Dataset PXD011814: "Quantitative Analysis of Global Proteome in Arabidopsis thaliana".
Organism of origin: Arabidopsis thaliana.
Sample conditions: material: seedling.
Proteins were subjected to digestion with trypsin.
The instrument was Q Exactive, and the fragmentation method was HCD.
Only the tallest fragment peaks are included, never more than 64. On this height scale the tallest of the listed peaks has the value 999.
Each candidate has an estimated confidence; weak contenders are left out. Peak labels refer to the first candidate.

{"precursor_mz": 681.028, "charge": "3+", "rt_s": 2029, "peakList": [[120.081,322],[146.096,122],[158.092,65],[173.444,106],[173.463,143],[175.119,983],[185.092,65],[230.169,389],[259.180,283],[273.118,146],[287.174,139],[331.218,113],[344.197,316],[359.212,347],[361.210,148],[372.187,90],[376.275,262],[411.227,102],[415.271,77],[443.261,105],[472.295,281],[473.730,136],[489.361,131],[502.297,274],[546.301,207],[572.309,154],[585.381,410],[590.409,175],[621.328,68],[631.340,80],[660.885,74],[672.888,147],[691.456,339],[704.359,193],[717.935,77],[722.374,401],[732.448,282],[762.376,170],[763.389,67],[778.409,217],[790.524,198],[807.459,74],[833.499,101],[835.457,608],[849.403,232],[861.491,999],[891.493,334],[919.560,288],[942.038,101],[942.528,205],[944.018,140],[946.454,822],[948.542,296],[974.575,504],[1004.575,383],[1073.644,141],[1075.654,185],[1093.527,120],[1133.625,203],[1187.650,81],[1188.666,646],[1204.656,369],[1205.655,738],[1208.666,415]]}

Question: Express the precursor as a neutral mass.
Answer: Evaluating 3 × (m/z − 1.00728) gives 2040.062 Da.

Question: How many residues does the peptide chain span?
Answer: It has 17 residues.

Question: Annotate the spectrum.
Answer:
- 175.119: y1
- 546.301: y6
- 762.376: y8
- 849.403: y9
- 946.454: y10
- 473.730: y10(2+)
- 1093.527: y11
- 361.210: b1
- 621.328: b3
- 722.374: b4
- 835.457: b5
- 948.542: b6
- 158.092: y1-NH3
- 704.359: b4-H2O
- 807.459: a5
- 120.081: imm. F
- 230.169: whole tag

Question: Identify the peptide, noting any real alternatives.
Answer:
* [TMT6plex]-MPYTLLFPSSEGGVTGR - 0.99
Likely also present: [TMT6plex]-EILFEIVDR (2+, m/z 681.89): b2 472.295, y4 502.297, b3 585.381, y5 631.340, b4 732.448, y6 778.409, b5 861.491, y7 891.493, b6 974.575, y8 1004.575, b7 1073.644, b8 1188.666